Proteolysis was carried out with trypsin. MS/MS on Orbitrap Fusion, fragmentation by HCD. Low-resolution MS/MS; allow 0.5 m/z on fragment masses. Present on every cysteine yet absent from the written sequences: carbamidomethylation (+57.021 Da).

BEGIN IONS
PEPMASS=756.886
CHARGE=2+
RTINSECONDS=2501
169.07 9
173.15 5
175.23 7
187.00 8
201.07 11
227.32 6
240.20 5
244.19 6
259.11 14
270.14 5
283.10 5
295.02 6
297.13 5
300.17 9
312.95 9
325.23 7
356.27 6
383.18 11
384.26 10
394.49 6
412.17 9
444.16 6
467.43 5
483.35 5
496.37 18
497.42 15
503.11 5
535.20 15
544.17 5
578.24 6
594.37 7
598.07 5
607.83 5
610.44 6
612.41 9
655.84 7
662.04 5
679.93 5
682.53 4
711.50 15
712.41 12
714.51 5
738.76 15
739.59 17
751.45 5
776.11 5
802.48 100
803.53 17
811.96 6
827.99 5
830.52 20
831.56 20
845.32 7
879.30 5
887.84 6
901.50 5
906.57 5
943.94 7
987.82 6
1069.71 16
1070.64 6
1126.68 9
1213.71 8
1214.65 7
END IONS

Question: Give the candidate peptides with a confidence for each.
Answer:
* AEVSGPAVPASGSIDR	high

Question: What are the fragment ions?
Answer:
173.15,a2
175.23,y1
201.07,b2
300.17,b3
444.16,b5
594.37,b7-H2O
612.41,b7
711.50,b8
802.48,y8
803.53,y8 M+1
901.50,y9
1069.71,y11
1070.64,y11 M+1
1126.68,y12
1213.71,y13
1214.65,y13 M+1

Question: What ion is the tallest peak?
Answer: The ion at m/z 802.48 is y8, corresponding to the last 8 residues (PASGSIDR), charge 1+.

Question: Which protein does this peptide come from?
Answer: histidine kinase (KEC54_14680, A0AAX3W8X6), residues 2 to 17; the same sequence is also encoded elsewhere (other genes: 1).